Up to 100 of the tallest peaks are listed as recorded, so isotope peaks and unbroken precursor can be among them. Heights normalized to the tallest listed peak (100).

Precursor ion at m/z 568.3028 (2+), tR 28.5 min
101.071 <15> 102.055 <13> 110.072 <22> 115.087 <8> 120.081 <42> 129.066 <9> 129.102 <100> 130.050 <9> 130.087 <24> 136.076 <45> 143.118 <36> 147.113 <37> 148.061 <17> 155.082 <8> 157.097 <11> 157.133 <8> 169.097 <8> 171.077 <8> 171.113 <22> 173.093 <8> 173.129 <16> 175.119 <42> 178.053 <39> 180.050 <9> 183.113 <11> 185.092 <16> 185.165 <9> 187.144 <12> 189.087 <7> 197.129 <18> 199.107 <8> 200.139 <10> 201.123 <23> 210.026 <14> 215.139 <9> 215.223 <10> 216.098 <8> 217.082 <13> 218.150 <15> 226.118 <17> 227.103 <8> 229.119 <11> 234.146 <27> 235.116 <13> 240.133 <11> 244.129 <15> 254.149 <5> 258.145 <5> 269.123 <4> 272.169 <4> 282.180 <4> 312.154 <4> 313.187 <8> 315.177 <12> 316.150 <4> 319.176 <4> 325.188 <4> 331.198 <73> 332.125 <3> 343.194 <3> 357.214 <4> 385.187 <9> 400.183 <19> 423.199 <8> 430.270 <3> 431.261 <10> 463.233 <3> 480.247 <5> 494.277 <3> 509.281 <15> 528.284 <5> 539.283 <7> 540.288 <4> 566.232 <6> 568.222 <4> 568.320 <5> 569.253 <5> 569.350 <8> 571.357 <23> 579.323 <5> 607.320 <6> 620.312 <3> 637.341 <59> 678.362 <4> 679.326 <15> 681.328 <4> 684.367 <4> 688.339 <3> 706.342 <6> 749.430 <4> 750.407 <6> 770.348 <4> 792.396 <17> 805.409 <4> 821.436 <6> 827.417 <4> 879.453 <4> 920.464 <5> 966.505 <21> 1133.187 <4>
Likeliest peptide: KDIDSFVPSK (prob. 0.99)
Mods: none; Chemical formula: C51H82N12O17; Error: -0.9 ppm; Intensity explained: 28%; Backbone bonds with an ion: 6 of 9; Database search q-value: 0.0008; Measured neutral mass: 1134.591 Da; Order not shown by the fragments: K1-D2, D4-F6
Assignments:
129.102 → y1-H2O
331.198 → y3
120.081 → imm. F
147.113 → y1
234.146 → y2
130.087 → y1-NH3
226.118 → b2-H2O
244.129 → b2
227.103 → b2-NH3
313.187 → y3-H2O
706.342 → b6
316.150 → int(IDS)
805.409 → b7
357.214 → b3
430.270 → y4

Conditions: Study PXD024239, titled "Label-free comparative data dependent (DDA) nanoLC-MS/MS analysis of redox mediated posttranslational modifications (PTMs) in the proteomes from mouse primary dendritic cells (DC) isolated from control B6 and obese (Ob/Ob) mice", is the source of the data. Source species: Mus musculus. The digest was prepared with trypsin. The peptides were measured on Q Exactive HF.